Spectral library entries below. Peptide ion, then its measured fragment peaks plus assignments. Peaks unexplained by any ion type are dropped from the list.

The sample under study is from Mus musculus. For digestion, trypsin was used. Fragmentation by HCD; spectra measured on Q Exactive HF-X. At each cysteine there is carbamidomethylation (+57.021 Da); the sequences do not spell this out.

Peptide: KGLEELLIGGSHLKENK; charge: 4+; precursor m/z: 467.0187
102.056; 0.04 = imm(E)
110.072; 0.07 = imm(H)
129.103; 0.26 = y1-H2O
130.087; 0.08 = y1-NH3
143.118; 0.04 = int GL-CO
147.113; 0.15 = y1
171.113; 0.04 = int GL
199.181; 0.14 = int LL-CO
227.175; 0.03 = int LL
261.156; 0.13 = y2
339.142; 0.03 = int GGSH
361.537; 0.05 = y10+++
384.724; 0.05 = y6++
390.197; 0.03 = y3
410.242; 0.05 = b4-H2O
428.246; 0.08 = b4
456.749; 0.10 = y8++
476.255; 0.13 = y9-H2O++
476.750; 0.12 = y9-NH3++
485.260; 1.00 = y9++
518.292; 0.06 = y4
532.797; 0.06 = y10-H2O++
533.293; 0.07 = y10-NH3++
539.284; 0.06 = b5-H2O
541.802; 0.65 = y10++
557.294; 0.26 = b5
598.345; 0.11 = y11++
631.377; 0.08 = y5
642.384; 0.06 = a6
652.369; 0.06 = b6-H2O
670.378; 0.54 = b6
755.463; 0.04 = a7
783.463; 0.32 = b7
969.514; 0.06 = y9
Estimated confidence: almost certain